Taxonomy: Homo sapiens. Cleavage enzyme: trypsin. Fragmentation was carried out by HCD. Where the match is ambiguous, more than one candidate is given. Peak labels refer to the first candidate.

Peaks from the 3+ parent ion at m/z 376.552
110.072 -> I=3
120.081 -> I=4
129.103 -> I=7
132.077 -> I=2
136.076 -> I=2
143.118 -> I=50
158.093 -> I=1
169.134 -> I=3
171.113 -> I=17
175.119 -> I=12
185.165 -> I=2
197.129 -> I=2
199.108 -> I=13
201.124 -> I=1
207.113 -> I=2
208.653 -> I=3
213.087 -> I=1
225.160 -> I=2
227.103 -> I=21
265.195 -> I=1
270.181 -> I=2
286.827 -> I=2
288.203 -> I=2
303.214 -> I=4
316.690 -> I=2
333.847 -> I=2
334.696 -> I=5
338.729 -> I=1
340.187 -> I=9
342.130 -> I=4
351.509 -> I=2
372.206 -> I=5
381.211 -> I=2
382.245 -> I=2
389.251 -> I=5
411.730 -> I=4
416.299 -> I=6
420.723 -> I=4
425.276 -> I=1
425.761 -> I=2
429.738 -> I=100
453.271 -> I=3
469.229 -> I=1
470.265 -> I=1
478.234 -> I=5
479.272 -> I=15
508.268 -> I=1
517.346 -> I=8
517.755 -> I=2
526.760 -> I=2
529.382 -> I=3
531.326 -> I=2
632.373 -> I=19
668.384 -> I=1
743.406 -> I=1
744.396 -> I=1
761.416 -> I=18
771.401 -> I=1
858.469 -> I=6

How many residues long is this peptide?
Number of residues: 10.

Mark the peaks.
y1+ +R (175.119), y2+ +L (288.203), y3+ +T (389.251), y4+ +K (517.346), y5+ +D (632.373), y5++ (316.690), y6+ +E (761.416), y6++ (381.211), y7+ +P (858.469), y7++ (429.738), y7+++ (286.827), y8++ +V (479.272), b2+ +GL (171.113), b3+ +V (270.181), b8++ (420.723), y1-NH3+ (158.093), y6-H2O+ (743.406), y6-NH3+ (744.396), y6-H2O++ (372.206), y8-H2O++ (470.265), a2+ (143.118), int VP-CO (169.134), int VP (197.129), int PE-CO (199.108), int PE (227.103), int PED (342.130)

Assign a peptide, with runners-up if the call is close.
GLVPEDKTLR
Confidence: 99%
Could also be: nothing close